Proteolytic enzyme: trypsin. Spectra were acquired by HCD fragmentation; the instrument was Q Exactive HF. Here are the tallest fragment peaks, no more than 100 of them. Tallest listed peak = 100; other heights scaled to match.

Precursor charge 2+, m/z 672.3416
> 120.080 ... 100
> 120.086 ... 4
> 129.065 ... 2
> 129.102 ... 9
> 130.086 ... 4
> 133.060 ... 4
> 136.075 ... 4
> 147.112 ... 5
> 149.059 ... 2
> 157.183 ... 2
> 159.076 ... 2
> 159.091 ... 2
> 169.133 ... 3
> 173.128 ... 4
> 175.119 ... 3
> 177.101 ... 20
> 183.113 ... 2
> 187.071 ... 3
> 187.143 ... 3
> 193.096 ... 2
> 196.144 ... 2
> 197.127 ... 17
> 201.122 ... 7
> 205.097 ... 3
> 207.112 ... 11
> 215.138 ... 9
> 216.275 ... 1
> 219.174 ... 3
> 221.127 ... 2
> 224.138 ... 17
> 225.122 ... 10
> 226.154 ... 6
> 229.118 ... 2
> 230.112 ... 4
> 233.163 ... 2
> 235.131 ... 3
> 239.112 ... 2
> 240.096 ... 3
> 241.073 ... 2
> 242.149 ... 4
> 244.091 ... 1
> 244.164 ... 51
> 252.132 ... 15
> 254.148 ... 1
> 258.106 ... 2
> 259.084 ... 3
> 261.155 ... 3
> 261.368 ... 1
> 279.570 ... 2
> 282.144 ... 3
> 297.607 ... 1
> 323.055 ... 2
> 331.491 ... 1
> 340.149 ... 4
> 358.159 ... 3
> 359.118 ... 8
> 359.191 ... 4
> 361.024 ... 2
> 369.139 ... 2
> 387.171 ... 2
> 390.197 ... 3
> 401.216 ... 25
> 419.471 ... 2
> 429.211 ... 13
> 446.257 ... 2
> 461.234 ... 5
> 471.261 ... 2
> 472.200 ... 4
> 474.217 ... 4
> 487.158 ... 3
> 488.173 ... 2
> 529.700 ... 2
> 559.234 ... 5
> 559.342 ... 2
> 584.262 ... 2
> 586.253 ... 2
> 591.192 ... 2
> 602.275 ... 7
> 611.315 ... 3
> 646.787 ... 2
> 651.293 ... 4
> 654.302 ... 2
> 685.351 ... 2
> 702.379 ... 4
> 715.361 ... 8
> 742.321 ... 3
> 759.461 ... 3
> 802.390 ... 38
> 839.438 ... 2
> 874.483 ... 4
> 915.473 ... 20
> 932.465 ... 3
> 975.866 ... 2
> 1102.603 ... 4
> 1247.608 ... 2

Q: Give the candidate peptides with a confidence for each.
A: {"[Gln->pyro-Glu]-QIGFLSLQDDPK": "near certain, 99%"}

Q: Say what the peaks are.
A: 120.080 = imm(F) | 129.102 = y1-H2O | 130.086 = y1-NH3 | 147.112 = y1 | 173.128 = internal LS-CO | 177.101 = internal GF-CO | 183.113 = internal LS-H2O | 197.127 = a2 | 201.122 = internal LS | 205.097 = internal GF | 207.112 = b2-H2O | 225.122 = b2 | 226.154 = y2-H2O | 242.149 = internal LQ | 244.091 = internal QD | 244.164 = y2 | 254.148 = a3 | 282.144 = b3 | 359.118 = internal QDD | 359.191 = y3 | 401.216 = a4 | 429.211 = b4 | 472.200 = internal LQDD | 474.217 = y4 | 584.262 = y5-H2O | 602.275 = y5 | 611.315 = b6-H2O | 715.361 = y6 | 802.390 = y7 | 915.473 = y8

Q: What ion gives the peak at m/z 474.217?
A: The peak at m/z 474.217 is the ion y4, which here means the last 4 residues (DDPK), charge 1+.

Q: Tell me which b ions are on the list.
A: b2, b3 and b4.

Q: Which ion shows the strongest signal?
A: You are looking at imm(F) at m/z 120.080, which corresponds to the immonium ion of phenylalanine.